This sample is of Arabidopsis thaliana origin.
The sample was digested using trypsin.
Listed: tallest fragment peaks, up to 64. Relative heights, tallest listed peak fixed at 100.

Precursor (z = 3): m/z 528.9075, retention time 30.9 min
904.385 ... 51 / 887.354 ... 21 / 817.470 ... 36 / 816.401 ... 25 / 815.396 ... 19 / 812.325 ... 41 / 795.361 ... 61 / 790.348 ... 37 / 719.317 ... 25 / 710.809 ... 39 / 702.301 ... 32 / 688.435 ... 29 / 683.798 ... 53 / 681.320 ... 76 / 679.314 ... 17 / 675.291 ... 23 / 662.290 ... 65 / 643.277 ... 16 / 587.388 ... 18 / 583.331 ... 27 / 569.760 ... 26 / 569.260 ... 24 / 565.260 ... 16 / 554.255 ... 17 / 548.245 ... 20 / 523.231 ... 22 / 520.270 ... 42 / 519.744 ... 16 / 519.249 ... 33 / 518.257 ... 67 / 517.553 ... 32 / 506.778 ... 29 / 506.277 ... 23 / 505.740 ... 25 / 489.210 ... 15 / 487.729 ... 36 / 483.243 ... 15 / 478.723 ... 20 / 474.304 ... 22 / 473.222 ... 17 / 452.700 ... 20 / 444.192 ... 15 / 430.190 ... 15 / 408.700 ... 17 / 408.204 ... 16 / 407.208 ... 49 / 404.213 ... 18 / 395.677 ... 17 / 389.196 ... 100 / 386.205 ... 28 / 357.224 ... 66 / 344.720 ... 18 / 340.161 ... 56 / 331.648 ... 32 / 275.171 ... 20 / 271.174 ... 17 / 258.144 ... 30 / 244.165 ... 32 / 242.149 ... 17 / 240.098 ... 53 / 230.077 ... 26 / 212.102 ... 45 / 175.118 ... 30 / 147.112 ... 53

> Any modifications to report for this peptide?
No, none.

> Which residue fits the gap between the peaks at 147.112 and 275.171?
For a gap of 128.059, the match is glutamine (Q), with residue mass 128.059.

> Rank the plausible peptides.
- FDRENQNYNEQK (0.99)

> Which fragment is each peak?
147.112 y1 +K; 275.171 y2 +Q; 404.213 y3 +E; 518.257 y4 +N; 681.320 y5 +Y; 795.361 y6 +N; 719.317 y11++; 548.245 b4; 662.290 b5 +N; 331.648 b5++; 790.348 b6 +Q; 395.677 b6++; 904.385 b7 +N; 452.700 b7++; 258.144 y2-NH3; 386.205 y3-H2O; 887.354 b7-NH3; 523.231 precursor-NH3+++

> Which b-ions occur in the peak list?
b4, b5, b6 and b7.

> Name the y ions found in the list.
y1, y2, y3, y4, y5, y6 and y11.